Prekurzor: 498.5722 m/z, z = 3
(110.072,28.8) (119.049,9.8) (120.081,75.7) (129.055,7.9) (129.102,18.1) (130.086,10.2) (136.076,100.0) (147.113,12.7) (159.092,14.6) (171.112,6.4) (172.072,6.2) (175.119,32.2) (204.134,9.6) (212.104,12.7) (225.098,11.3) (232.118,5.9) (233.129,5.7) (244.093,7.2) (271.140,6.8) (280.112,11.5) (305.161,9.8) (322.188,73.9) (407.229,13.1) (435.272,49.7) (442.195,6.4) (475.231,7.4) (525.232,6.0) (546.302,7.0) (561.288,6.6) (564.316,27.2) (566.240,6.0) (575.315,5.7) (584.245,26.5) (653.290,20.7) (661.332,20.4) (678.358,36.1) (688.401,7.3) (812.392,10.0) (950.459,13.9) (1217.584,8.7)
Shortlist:
1. APNPTDGYNEIFR: high, 99%
PTMs: none; Bond coverage: 6 of 12; Protein's organism: Nematostella vectensis; Observed mass: 1492.695 Da; Cleavage: one end was not made by the enzyme
Peak identities: 136.08 Y immonium, 120.08 F immonium, 322.19 y(2), 435.27 y(3), 678.36 y(5), 175.12 y(1), 564.32 y(4), 653.29 b(7), 661.33 y(5)-NH3, 212.10 PN internal, 305.16 y(2)-NH3, 244.09 NE internal, 546.30 y(4)-H2O, 525.23 PNPTD internal

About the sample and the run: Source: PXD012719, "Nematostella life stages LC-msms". The sample is from Nematostella vectensis. Digestion enzyme: trypsin. The instrument in this experiment was Q Exactive. The peak lists were processed by MaxQuant, which moves fragments of known charge to their 1+ m/z.